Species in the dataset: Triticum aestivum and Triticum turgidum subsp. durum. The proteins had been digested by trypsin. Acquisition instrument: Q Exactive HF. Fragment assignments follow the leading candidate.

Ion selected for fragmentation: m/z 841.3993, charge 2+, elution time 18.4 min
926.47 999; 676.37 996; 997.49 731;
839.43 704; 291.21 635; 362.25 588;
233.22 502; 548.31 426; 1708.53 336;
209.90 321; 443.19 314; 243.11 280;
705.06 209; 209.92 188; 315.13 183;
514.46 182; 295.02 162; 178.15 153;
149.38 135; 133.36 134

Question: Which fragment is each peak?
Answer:
- y1 +K(+144.10), 291.21
- y2 +A, 362.25
- y4 +GE, 548.31
- y6 +GA, 676.37
- y7 +Y, 839.43
- y8 +S, 926.47
- y9 +A, 997.49
- b3 +(+42.01)-ASN, 315.13
- b4 +Q, 443.19
- internal NQ, 243.11

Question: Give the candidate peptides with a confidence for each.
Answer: (+42.01)-ASNQNQASYGAGEAK(+144.10)
Confidence: 99%

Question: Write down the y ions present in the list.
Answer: y1, y2, y4, y6, y7, y8 and y9.

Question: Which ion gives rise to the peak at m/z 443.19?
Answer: The signal at m/z 443.19 corresponds to b4, namely the first 4 residues (ASNQ), charge 1+.

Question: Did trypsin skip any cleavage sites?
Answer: The peptide contains none.